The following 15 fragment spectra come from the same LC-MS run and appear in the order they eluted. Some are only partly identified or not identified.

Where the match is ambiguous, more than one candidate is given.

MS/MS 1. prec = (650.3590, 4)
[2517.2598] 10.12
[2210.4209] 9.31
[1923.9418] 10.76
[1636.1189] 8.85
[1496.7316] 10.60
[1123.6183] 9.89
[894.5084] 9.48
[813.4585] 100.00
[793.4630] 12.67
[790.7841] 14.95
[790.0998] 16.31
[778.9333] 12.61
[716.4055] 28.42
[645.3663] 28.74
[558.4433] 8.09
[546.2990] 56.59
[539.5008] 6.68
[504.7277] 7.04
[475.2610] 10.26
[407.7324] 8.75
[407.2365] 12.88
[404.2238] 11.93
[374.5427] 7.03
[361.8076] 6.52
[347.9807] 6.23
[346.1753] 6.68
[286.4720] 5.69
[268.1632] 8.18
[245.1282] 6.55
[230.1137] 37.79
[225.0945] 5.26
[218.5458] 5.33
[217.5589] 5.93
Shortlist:
* TQTGPVRTGPKPFTTSKPAVAAAASR at M+1 0.90
Molecular formula: C113H189N35O35
Protein match: Adenylyl cyclase-associated protein (CAP1, B5X2E1)
Stretches of unproven order: T1-Q2, T3-K11, P12-K17, A23-R26
Assigned peaks: 813.46 [y9], 546.30 [y6], 230.11 [b2], 645.37 [y7], 716.41 [y8], 790.10 [y24+++], 407.24 [y9++], 404.22 [y4], 475.26 [y5], 1123.62 [b11], 268.16 [PAV internal], 346.18 [PFT internal], 245.13 [y2-NH3]

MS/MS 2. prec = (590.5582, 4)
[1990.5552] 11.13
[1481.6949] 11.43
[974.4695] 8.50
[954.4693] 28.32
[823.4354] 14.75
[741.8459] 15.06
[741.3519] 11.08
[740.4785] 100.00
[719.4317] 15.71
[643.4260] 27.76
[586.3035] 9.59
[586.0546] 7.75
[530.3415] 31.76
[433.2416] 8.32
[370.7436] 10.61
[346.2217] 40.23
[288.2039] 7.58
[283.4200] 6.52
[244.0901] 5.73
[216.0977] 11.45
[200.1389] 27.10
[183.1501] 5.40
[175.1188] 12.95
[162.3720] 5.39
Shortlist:
* ALLRQHMDNTGEDHPLNKLR at M+1 0.90
Molecular formula: C99H164N34O31S
Protein match: Aminopeptidase B (AMPB, B5X4T6)
Stretches of unproven order: A1-H6, M7-D13, N17-K18
Assigned peaks: 740.48 [y6], 530.34 [y4], 643.43 [y5], 200.14 [y3-NH3++], 719.43 [b6], 175.12 [y1], 216.10 [NT internal], 1481.69 [b13], 741.35 [b13++], 370.74 [y6++], 586.30 [p-NH3++++ 13C], 586.05 [p-NH3++++], 288.20 [y2]

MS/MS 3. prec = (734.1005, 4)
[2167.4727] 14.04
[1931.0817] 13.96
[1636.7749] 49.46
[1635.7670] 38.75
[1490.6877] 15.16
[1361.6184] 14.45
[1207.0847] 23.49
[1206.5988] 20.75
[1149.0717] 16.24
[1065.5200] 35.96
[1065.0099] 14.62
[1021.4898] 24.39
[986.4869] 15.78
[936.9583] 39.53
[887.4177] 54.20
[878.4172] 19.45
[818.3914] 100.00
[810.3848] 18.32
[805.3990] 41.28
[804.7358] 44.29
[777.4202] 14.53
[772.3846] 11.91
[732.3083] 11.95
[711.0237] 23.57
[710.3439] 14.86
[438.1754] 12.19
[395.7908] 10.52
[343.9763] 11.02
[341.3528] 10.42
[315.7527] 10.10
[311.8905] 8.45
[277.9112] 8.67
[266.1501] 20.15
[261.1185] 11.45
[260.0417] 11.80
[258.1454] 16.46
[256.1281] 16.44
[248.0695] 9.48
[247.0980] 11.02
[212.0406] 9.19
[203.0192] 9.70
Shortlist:
* VSSSC(+57.02)PSVSAVVHPC(+57.02)ASNPYRASWAQK at M+1 0.60
* another sequence or form 0.40
Assigned peaks: 818.39 [y14++], 1636.77 [y14 13C], 804.74 [y22+++], 1635.77 [y14], 1065.52 [y19++ 13C], 1021.49 [y18++], 1206.60 [y22++], 878.42 [y15-NH3++], 258.15 [y2-NH3], 256.13 [b3-H2O], 1149.07 [y21-H2O++], 710.34 [y19+++], 1065.01 [y19++], 772.38 [y21+++]

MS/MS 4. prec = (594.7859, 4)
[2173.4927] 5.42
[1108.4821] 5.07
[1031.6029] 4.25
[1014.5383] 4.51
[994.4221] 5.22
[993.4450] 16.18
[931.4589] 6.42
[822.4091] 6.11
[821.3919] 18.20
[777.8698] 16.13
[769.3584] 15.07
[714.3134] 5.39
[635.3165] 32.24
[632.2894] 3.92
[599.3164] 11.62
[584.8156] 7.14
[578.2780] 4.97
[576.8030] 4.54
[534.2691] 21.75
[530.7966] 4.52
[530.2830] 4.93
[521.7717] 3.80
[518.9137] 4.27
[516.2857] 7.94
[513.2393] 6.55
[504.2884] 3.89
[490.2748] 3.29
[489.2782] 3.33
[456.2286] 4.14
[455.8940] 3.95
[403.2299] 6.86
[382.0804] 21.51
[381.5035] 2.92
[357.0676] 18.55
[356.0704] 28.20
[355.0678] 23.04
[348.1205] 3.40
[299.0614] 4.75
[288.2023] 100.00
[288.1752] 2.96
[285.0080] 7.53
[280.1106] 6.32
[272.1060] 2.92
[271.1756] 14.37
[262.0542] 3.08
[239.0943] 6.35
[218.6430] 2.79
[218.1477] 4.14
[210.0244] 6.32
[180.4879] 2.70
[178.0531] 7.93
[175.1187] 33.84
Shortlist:
* KC(+57.02)SVIRDSLHADGDWTMDIR at M+1 0.90
Molecular formula: C99H159N31O33S2
Protein match: Profilin (PROF2, C0H9Y5)
Stretches of unproven order: K1-L9, H10-A11, G13-D14
Assigned peaks: 288.20 [y2], 175.12 [y1], 635.32 [y5], 534.27 [y4], 821.39 [y6], 993.45 [y8], 777.87 [b14++], 769.36 [b14-NH3++], 271.18 [y2-NH3], 403.23 [y3], 1108.48 [y9], 530.28 [b9++], 518.91 [b14+++], 521.77 [b9-NH3++], 348.12 [TMD internal], 272.11 [b2-NH3]

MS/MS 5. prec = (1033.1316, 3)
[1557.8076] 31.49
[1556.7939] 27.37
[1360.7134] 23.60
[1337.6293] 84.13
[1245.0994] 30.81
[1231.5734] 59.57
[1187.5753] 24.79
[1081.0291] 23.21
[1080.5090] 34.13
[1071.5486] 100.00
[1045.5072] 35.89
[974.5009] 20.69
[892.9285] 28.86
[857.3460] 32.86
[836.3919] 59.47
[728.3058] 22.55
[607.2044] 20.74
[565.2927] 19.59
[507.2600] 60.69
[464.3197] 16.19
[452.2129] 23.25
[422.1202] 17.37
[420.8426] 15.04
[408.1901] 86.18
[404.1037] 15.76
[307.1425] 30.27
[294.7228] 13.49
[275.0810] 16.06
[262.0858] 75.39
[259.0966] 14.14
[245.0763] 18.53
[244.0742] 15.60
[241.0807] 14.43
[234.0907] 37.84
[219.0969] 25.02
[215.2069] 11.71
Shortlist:
* C(+57.02)TC(+57.02)NADTLSVQ(+0.98)C(+57.02)EPVKC(+57.02)PPQEIVTC(+57.02)K at M+2 0.85
* another sequence or form 0.15
Molecular formula: C125H207N35O46S5
Stretches of unproven order: C1-T2, N4-A5, T7-L8, S9-K16, P19-I22, C25-K26
Assigned peaks: 1071.55 [y9], 408.19 [y3], 1337.63 [y23++], 262.09 [b2], 507.26 [y4], 1231.57 [y10], 234.09 [a2], 1080.51 [y18++], 1245.10 [y21++], 307.14 [y2], 1187.58 [y20++], 452.21 [PPQE internal], 607.20 [b5], 974.50 [y8], 422.12 [b3], 275.08 [C(+57.02)N internal], 404.10 [b3-H2O], 244.07 [b2-H2O]

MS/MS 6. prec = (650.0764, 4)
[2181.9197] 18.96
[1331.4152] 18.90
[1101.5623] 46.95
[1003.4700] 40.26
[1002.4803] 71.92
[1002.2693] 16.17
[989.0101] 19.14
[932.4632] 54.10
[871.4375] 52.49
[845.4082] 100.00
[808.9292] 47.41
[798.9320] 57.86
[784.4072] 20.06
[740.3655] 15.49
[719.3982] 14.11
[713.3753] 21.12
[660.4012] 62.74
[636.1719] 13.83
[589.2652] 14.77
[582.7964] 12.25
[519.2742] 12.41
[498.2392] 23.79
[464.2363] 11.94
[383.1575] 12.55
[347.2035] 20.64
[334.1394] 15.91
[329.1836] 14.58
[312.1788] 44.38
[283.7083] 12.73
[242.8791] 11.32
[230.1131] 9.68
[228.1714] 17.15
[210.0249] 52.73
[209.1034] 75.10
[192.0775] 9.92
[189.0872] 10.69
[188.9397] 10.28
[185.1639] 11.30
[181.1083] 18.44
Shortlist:
* STYSAAVKVPDGFTAVMSASKGEHR at M+1 0.90
Molecular formula: C112H178N32O37S
Protein match: Aminopeptidase B (AMPB, B5X4T6)
Stretches of unproven order: S1-T2, Y3-V9, P10-A15, S20-K21, G22-E23, H24-R25
Assigned peaks: 845.41 [y16++], 1002.48 [y9], 871.44 [y8], 1101.56 [y10], 312.18 [y2], 498.24 [y4], 713.38 [y6], 784.41 [y7], 334.14 [b3-H2O], 589.27 [PDGFTA internal], 329.18 [SAAV internal], 189.09 [b2], 230.11 [SAA internal]

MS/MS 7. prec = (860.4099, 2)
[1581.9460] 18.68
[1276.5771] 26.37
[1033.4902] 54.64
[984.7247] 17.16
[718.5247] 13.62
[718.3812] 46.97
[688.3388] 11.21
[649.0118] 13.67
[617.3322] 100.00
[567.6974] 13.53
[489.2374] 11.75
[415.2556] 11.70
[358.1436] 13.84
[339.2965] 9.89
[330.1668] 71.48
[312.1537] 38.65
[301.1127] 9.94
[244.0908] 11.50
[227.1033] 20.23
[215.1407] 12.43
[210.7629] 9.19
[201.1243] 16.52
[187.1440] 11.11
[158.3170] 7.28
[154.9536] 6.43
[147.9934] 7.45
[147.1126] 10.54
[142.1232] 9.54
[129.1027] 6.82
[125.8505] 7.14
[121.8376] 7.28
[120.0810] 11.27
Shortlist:
* ITDINEGEETPEMLK at M+1 0.99
Molecular formula: C72H119N17O29S
Protein match: Macrophage-capping protein (LOC106608675, A0A1S3SD32)
Stretches of unproven order: I1-T2, N5-E6, G7-E9, P11-L14
Assigned peaks: 617.33 [y5], 330.17 [b3], 1033.49 [y9], 718.38 [y6], 312.15 [b3-H2O], 1276.58 [y11], 227.10 [PE internal], 358.14 [PEM internal], 215.14 [b2], 187.14 [a2], 147.11 [y1], 301.11 [NEG internal], 129.10 [y1-H2O]

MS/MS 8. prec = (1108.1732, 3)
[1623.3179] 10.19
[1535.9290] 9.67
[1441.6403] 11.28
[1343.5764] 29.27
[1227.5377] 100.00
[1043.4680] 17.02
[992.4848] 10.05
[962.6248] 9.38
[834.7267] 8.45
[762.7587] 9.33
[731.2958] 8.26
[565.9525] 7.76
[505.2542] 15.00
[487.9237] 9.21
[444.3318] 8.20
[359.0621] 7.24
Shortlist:
* QC(+57.02)SIIKSDVFTAC(+57.02)QNQVDPSPYYDAC(+57.02)VR at M+1 0.60
* another sequence or form 0.40
Assigned peaks: 1227.54 [y10], 1043.47 [y8], 505.25 [y4], 1441.64 [y12]

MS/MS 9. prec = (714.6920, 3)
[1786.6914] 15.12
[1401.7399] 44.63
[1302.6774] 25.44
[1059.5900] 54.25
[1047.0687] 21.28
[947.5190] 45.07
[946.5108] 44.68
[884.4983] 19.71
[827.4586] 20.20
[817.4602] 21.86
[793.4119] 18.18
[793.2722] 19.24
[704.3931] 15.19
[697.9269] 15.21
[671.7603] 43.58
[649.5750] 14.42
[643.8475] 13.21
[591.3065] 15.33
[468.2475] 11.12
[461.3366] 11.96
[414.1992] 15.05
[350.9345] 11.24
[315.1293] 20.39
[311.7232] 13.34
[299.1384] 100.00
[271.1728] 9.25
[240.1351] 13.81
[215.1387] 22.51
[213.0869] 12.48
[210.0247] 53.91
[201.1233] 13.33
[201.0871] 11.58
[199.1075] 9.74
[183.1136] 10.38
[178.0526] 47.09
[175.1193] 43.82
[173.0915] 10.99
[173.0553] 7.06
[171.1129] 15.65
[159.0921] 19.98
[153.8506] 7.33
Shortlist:
* YYGGAEVVDQIELLC(+57.02)QKR at M+1 0.90
Molecular formula: C94H149N25O30S
Protein match: Serine hydroxymethyltransferase (GLYM, B5X423)
Stretches of unproven order: Y1-V7, D9-Q10, C15-K17
Assigned peaks: 299.14 [a2], 1059.59 [y8], 947.52 [y7 13C], 946.51 [y7], 1401.74 [y11], 175.12 [y1], 1302.68 [y10], 817.46 [y6], 315.13 [GGAE internal], 591.31 [y4], 704.39 [y5]

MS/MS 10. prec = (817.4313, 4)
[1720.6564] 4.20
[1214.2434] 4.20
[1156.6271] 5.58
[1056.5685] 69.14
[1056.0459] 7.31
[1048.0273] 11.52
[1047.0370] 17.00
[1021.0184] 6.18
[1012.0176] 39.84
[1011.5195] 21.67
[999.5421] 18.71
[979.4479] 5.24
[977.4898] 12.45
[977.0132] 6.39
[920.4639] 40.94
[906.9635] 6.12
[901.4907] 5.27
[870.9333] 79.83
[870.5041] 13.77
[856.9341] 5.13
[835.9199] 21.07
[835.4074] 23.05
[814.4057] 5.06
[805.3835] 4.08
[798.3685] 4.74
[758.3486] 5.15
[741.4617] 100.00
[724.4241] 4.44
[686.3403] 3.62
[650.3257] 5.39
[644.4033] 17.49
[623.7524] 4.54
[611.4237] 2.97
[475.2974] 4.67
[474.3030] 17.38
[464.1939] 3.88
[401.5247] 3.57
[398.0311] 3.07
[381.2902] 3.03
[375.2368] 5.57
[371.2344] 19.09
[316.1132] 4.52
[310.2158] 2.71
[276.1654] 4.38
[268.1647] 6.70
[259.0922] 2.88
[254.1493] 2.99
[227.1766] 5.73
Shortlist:
* IITVEDHYREGGLGEAVLSAVGEEPGIVVTR at M+1 0.90
Molecular formula: C143H233N39O48
Stretches of unproven order: T3-E15, S19-A20, G26-I27, T30-R31
Assigned peaks: 741.46 [y7], 870.93 [b16++], 1056.57 [y10], 920.46 [b17++], 1012.02 [b19-NH3++], 835.41 [b15++], 1011.52 [b19-H2O++], 371.23 [y7++], 999.54 [y9], 644.40 [y6], 474.30 [y4], 1047.04 [b20-H2O++], 870.50 [y8], 1056.05 [b20++], 268.16 [PGI internal], 977.01 [b18++], 227.18 [b2], 375.24 [y3], 316.11 [GEE internal], 724.42 [y7-NH3], 276.17 [y2], 259.09 [EE internal], 310.22 [b3-H2O]

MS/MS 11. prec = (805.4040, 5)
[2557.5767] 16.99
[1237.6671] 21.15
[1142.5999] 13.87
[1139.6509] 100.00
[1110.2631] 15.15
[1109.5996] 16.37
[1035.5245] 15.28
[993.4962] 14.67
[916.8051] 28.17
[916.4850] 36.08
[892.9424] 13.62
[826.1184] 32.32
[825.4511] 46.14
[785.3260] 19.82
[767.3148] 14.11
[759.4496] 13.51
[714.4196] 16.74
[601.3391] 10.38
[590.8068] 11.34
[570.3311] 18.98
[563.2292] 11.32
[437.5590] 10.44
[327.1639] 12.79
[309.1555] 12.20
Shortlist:
* FGSYC(+57.02)GLPQTYC(+57.02)ISGINQWRDHLKPSQILQNLAR at M+2 0.50
* FGSYC(+57.02)GLPQTYC(+57.02)ISGIN(+0.98)QWRDHLKPSQILQNLAR at M+1 0.05
* another sequence or form 0.45
The extra dalton could be deamidation or an isotope peak.
Assigned peaks for the first candidate: 1139.65 [y10], 825.45 [y21+++], 916.49 [y23+++], 1237.67 [y21++], 785.33 [b7], 570.33 [y10++], 714.42 [y6], 767.31 [b7-H2O], 759.45 [y13++], 327.16 [PQT internal], 309.16 [PQT-H2O internal], 601.34 [y5]

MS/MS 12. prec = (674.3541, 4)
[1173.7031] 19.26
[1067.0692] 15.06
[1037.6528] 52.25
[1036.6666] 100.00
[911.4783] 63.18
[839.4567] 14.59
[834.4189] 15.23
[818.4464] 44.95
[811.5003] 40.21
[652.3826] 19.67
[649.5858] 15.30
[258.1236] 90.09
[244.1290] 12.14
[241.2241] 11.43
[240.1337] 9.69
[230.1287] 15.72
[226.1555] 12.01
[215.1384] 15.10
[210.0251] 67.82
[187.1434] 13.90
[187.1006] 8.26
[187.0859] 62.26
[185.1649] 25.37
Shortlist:
* AWVWNTLADFADEHPKPELLAIR at M+2 0.90
Molecular formula: C126H186N32O34
Protein match: Ran-specific GTPase-activating protein (RANG, B9EPI2)
Stretches of unproven order: A1-W2, V3-L7, A8-D9, F10-E13, H14-K16, P17-R23
Assigned peaks: 258.12 [b2], 911.48 [y16++], 818.45 [y14++], 811.50 [y7], 1173.70 [y10], 230.13 [a2], 215.14 [TL internal], 187.14 [TL-CO internal], 226.16 [PK internal]

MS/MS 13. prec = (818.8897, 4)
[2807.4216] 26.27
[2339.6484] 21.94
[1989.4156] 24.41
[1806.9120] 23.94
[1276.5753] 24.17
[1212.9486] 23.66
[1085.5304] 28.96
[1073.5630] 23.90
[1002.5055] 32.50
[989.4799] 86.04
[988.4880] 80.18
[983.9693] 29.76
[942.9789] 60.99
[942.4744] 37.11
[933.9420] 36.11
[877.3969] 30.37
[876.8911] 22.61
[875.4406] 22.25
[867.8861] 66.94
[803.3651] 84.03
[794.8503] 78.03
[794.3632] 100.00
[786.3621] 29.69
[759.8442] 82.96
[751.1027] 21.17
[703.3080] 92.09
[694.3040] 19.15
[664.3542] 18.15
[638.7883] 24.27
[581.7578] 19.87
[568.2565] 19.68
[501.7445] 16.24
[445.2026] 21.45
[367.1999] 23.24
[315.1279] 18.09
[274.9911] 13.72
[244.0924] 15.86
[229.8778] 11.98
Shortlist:
* MAYRHETLC(+57.02)NELSFLVEAVKTEASGTQGE at M+2 0.90
Molecular formula: C139H220N38O49S2
Protein match: AMP deaminase (LOC106561496, A0A1S3KQY5)
Stretches of unproven order: M1-T7, L15-E29
Assigned peaks: 794.36 [b13-H2O++], 703.31 [b11++], 989.48 [y19-NH3++], 803.37 [b13++], 759.84 [b12++], 794.85 [b13-NH3++], 867.89 [b14-H2O++], 877.40 [b14++ 13C], 638.79 [b10++], 1276.58 [b10], 876.89 [b14++], 445.20 [b7++], 581.76 [b9++], 694.30 [b11-H2O++], 315.13 [y3-H2O], 501.74 [b8++], 244.09 [NE internal]

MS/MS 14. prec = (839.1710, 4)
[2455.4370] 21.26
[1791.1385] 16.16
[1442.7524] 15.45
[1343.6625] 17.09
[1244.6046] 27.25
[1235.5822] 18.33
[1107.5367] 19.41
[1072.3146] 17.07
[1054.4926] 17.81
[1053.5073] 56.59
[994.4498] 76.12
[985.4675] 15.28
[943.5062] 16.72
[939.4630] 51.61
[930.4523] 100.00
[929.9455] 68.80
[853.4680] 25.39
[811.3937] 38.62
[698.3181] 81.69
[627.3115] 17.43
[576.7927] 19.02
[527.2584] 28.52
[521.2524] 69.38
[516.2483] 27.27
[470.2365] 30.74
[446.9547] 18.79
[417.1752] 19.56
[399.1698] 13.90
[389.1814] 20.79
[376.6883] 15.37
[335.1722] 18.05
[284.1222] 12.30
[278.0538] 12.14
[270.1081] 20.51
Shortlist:
* SRPQNDLQNVTLQPGDFVVHIINMDWGMK at M+1 0.98
Molecular formula: C147H230N42O44S2
Protein match: Deoxynucleoside triphosphate triphosphohydrolase SAMHD1 (LOC106591291, A0ABM3EGV4)
Stretches of unproven order: S1-D6, L12-Q13, P14-F17, I22-D25, G27-K29
Assigned peaks: 930.45 [y16++ 13C], 698.32 [b6], 994.45 [y8], 521.25 [y4], 929.95 [y16++], 1053.51 [b9], 939.46 [b8], 811.39 [b7], 470.24 [b8++], 527.26 [b9++], 516.25 [PGDFV internal], 1244.60 [y10], 270.11 [PGD internal], 417.18 [PGDF internal], 1107.54 [y9], 576.79 [b10++], 335.17 [y3], 627.31 [b11++], 1343.66 [y11], 1442.75 [y12], 985.47 [y17-NH3++]

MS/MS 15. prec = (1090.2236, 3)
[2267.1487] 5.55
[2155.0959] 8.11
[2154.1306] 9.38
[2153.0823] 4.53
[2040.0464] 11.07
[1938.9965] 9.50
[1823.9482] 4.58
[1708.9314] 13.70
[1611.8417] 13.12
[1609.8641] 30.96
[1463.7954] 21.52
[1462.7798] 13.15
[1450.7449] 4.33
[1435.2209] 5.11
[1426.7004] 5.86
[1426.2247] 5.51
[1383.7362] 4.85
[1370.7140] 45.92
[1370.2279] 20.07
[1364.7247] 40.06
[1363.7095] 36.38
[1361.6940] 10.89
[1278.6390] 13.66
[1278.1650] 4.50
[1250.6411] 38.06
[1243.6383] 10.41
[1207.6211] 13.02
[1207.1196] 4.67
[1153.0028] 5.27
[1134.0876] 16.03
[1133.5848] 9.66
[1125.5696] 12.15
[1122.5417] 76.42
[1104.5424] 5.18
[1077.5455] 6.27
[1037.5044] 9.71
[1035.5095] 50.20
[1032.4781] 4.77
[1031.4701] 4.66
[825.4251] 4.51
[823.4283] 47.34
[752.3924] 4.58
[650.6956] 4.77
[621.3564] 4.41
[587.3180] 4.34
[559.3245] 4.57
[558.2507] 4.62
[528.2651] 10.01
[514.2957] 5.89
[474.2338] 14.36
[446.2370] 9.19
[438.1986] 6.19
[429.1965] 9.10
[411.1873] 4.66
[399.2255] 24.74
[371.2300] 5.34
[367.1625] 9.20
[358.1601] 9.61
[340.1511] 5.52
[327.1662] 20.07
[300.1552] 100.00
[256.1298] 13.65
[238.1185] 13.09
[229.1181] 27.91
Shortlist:
* AVEVEPSAAFLNTN(+0.98)DVFVLKSPDAMFLWR at M+1 0.65
* AVEVEPSAAFLN(+0.98)TNDVFVLKSPDAMFLWR at M+1 0.25
Protein match: Gelsolin (LOC106584171, A0A1S3PAL0)
Assigned peaks for the first candidate: 300.16 [b3], 1122.54 [y9], 1035.51 [y8], 823.43 [y6], 1370.71 [y24++], 1364.72 [y11 13C], 1250.64 [y10], 1363.71 [y11], 1609.86 [y13], 229.12 [VE internal], 399.23 [b4], 1463.80 [y12 13C], 327.17 [PSAA internal], 1134.09 [y19++], 474.23 [PSAAF internal], 1708.93 [y14], 1278.64 [y22++], 256.13 [PSA internal], 1462.78 [y12], 238.12 [PSA-H2O internal], 1207.62 [y20++], 1125.57 [y19-NH3++], 2040.05 [y17], 1361.69 [y24-H2O++], 528.27 [b5], 358.16 [EVE internal], 1939.00 [y16], 1077.55 [y18++], 1426.70 [b14-H2O], 2267.15 [y19], 340.15 [EVE-H2O internal], 1426.22 [y25-H2O++], 371.23 [a4], 1104.54 [y9-H2O], 1435.22 [y25++], 1823.95 [y15], 752.39 [y5], 621.36 [y4], 587.32 [PSAAFL internal]

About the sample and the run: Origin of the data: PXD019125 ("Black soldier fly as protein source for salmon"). Source species: Salmo salar. Experimental condition: material: skin mucus; time: 7 weeks of feeding. Enzyme used for proteolysis: trypsin. Recorded with HCD fragmentation (instrument: Q Exactive).